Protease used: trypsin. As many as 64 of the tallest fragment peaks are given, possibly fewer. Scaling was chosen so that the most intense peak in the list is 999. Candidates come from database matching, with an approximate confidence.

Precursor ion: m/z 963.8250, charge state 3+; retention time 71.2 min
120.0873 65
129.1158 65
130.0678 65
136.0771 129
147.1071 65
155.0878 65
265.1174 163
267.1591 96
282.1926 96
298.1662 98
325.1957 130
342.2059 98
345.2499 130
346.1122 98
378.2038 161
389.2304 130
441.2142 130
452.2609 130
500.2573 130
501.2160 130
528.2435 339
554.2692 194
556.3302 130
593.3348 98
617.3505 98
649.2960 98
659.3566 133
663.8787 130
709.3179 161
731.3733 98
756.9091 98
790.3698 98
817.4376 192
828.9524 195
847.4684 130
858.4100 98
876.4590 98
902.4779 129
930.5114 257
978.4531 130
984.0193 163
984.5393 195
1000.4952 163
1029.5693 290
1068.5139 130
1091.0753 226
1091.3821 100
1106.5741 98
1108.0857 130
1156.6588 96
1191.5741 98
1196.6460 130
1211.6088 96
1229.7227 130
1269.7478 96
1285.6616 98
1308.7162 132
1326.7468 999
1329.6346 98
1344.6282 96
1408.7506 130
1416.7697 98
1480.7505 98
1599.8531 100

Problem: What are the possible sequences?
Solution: EYGPVYTLYFGSWPTVVLHGYDVVK
Match probability: 0.99

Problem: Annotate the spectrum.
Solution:
y12	1326.7468
b5-H2O	528.2435
y9	1029.5693
y8	930.5114
y19++	1091.0753
y15++	828.9524
y7	817.4376
a2	265.1174
y17++	984.0193
internal YTL	378.2038
b6	709.3179
y12-H2O	1308.7162
y3	345.2499
y10-NH3++	556.3302
y12++	663.8787
b9-H2O	1068.5139
y11	1229.7227
Imm-Y	136.0771
y16++	902.4779
y14	1599.8531
y13++	756.9091

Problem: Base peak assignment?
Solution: The peak at m/z 1326.7468 is y12: the last 12 residues (PTVVLHGYDVVK), charge 1+.

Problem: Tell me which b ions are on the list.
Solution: b6.

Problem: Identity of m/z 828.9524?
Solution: The signal at m/z 828.9524 is annotated y15++: the last 15 residues (GSWPTVVLHGYDVVK), charge 2+.

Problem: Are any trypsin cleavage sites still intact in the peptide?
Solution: Missed sites: 0.